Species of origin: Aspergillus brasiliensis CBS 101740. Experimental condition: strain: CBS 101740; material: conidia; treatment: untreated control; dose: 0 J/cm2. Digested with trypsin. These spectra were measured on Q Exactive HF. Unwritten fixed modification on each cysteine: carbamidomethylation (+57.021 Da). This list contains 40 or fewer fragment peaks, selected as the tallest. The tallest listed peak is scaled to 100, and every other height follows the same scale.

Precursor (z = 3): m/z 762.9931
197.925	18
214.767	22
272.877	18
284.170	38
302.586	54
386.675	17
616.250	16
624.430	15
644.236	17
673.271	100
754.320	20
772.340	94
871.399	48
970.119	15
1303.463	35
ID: FTECDEKDDYLVVGGCDHK
Posterior probability: 90%
Next best: -
Modifications: only the fixed ones; Monoisotopic mass: 2285.9569 Da; Mass error: +0.2 ppm; Share of listed intensity explained: 70%; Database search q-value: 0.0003; Source protein: Rieske domain-containing protein (ASPBRDRAFT_43625, A0A1L9UKJ0); Position in protein: 301-319
Peaks accounted for:
197.925	18 (unknown)
214.767	22 (unknown)
272.877	18 (unknown)
284.170	38 (y2)
302.586	54 (unknown)
386.675	17 (y7^2)
616.250	16 (y5)
624.430	15 (unknown)
644.236	17 (unknown)
673.271	100 (y6)
754.320	20 (y7-H2O)
772.340	94 (y7)
871.399	48 (y8)
970.119	15 (unknown)
1303.463	35 (b10)